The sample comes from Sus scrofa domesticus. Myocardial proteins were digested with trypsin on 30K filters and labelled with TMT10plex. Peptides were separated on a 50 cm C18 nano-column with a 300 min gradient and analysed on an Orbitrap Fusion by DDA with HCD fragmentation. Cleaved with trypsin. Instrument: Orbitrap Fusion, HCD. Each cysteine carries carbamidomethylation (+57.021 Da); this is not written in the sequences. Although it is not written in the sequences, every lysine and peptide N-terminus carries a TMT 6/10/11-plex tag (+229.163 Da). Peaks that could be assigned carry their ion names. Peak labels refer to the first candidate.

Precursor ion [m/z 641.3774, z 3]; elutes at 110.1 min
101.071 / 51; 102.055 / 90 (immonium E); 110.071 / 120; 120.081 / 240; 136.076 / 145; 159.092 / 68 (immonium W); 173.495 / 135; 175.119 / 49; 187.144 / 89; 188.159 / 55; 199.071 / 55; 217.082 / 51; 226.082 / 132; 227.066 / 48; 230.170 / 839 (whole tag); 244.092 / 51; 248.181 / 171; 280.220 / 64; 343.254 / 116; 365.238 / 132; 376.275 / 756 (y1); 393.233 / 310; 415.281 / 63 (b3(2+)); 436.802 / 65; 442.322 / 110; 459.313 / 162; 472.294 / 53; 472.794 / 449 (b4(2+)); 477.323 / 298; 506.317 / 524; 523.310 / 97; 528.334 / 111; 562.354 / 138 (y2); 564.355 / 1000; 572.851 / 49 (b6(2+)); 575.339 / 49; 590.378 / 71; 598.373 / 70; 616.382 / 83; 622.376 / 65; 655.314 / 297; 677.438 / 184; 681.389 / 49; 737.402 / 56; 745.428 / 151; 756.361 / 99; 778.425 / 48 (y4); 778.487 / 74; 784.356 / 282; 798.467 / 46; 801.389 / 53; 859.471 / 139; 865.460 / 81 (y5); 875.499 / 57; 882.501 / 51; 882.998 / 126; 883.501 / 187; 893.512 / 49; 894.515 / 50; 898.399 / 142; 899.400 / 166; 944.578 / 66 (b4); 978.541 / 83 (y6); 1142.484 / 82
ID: KLEDLSSEWK
Probability: 98%
Other contenders: nothing close
Modified residues: only the fixed ones; Molecular formula: C79[13C]12H147N16[15N]3O25; Theoretical neutral mass: 1921.1129 Da; Mass error: -1.3 ppm; Share of listed intensity explained: 28%; Measured neutral mass: 1921.110 Da